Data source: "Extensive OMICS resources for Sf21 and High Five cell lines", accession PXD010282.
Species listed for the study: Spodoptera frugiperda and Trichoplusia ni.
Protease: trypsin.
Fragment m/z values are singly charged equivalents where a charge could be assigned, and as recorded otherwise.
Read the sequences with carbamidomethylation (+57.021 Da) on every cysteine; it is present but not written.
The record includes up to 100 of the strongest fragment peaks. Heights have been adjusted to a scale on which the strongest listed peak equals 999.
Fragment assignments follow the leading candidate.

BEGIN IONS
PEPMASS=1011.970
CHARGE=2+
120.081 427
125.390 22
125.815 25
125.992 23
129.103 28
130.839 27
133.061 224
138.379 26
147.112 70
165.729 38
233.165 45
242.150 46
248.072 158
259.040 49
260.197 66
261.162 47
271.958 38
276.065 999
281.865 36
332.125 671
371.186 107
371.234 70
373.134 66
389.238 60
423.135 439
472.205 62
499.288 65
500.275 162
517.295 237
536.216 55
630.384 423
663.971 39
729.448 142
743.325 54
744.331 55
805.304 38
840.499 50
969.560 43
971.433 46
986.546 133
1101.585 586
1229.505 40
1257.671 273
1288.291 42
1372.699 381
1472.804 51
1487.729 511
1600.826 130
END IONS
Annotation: y1 at 147.112, y2 at 260.197, y3 at 389.238, y4 at 517.295, y5 at 630.384, y6 at 729.448, y8 at 986.546, y9 at 1101.585, y11 at 1257.671, y12 at 1372.699, y13 at 1487.729, y14 at 1600.826, b2 at 276.065, b3 at 423.135, b4 at 536.216, y1-H2O at 129.103, y3-H2O at 371.234, y4-H2O at 499.288, y4-NH3 at 500.275, y7-NH3 at 840.499, a2 at 248.072, internal FL-CO at 233.165, internal LQ at 242.150, internal FL at 261.162, internal DEQ at 373.134, internal VDEQ at 472.205, imm(F) at 120.081
Candidate: DCFLDDGVDEQVLQELK
Reliability: confident, 99%
Alternative assignments: none close
Modified residues: only the fixed ones | Elemental formula: C86H135N21O33S | Calculated mass: 2021.9252 Da | Bond coverage: 13 of 16 | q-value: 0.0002 | Species: Trichoplusia ni | Measured neutral mass: 2021.925 Da | Residues whose order the peaks leave open: D1-C2, G7-V8, E10-Q11